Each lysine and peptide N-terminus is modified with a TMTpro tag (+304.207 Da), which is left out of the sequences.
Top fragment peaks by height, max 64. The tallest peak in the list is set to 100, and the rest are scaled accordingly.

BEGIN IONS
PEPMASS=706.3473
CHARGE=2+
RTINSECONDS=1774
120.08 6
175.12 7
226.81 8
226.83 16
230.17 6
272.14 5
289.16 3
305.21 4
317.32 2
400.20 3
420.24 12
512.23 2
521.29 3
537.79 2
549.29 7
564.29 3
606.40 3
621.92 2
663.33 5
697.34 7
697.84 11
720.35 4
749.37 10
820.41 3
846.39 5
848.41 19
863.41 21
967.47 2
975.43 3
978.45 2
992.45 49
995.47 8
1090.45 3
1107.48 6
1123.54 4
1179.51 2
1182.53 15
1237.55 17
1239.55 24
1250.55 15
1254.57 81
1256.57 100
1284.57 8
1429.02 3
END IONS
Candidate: DENGQFQNR
Estimated confidence: 0.99
Lower-ranked matches: none
Matched intensity: 40%
Bond coverage: 8 of 8
Measured neutral mass: 1410.680 Da
Identified fragments: 120.08 = Imm-F | 175.12 = y1 | 272.14 = y2-NH3 | 289.16 = y2 | 305.21 = whole tag | 400.20 = y3-NH3 | 420.24 = b1 | 521.29 = a2 | 549.29 = b2 | 564.29 = y4 | 663.33 = b3 | 697.34 = prec-H2O(2+) | 697.84 = prec-NH3(2+) | 720.35 = b4 | 749.37 = y6 | 820.41 = a5 | 846.39 = y7-NH3 | 848.41 = b5 | 863.41 = y7 | 967.47 = a6 | 975.43 = y8-NH3 | 978.45 = b6-NH3 | 992.45 = y8 | 995.47 = b6 | 1123.54 = b7

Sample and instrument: Protease for the digest: trypsin. The measurements were made on Orbitrap Fusion Lumos.